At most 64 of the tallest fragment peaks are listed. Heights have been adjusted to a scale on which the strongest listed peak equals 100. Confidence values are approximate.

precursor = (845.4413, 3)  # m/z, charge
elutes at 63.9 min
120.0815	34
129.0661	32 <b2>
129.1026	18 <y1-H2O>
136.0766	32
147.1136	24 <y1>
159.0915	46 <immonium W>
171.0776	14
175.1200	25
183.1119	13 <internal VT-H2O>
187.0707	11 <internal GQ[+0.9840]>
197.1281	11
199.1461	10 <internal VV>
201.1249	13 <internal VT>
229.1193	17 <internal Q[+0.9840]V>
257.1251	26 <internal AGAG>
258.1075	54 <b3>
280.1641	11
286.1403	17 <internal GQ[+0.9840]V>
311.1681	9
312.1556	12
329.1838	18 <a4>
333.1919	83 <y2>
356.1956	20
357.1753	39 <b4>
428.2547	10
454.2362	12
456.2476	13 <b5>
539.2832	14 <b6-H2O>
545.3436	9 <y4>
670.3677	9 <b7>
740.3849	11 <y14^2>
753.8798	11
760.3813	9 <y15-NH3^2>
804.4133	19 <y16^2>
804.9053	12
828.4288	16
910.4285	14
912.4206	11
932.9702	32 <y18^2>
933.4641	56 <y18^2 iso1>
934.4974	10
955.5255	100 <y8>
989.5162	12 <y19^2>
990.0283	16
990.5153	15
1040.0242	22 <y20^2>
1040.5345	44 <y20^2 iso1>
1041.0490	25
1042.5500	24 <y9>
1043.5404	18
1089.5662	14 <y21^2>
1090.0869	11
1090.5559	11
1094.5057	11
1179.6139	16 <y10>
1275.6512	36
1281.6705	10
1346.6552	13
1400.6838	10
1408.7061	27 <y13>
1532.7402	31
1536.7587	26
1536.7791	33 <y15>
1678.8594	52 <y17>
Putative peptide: AGQ[+0.9840]VVTIWAAGAGATHSPPTDLVWK
Conf.: confident, 98%
Elemental formula: C116H176N30O34 | Calculated monoisotopic mass: 2533.2965 Da | Share of listed intensity explained: 65% | Organism: Homo sapiens | Observed mass: 2533.302 Da

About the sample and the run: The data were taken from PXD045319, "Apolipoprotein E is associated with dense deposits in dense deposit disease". This sample is of Homo sapiens origin. Sample details: material: laser-microdissected glomeruli (FFPE kidney biopsy). The peptides result from digestion with trypsin.